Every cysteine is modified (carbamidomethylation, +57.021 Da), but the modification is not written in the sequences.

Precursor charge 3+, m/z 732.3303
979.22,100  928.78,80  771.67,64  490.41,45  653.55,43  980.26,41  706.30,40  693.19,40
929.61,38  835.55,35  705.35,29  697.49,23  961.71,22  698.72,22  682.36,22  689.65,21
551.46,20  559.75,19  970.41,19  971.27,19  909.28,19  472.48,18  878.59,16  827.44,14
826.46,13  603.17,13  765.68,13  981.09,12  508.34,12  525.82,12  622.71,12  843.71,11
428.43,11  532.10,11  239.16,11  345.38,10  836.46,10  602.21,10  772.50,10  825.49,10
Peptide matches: {"THTGEKPYACSHCDKTFR": 0.90}
Chemical formula: C92H139N29O30S2
Calculated monoisotopic mass: 2193.9684 Da
Error: +0.3 ppm
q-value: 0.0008
Source protein: Transcriptional repressor CTCF (CTCF, Q08705)
Protein positions: 516-533
Organism: Gallus gallus
Residues the ladder does not order: T1-H2, G4-E5, P7-C10, S11-H12, K15-R18
Fragment annotation: 239.16 [b2+]; 525.82 [y8++]; 551.46 [y4+]; 765.68 [b13++]; 771.67 [y12++]; 826.46 [y6+]; 835.55 [y13++]; 928.78 [y15++]; 979.22 [y16++]

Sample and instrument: The material is from Gallus gallus. Proteins were proteolysed with trypsin. For these measurements the instrument was LTQ Orbitrap Velos. The fragment scans are low resolution (about ±0.5 m/z).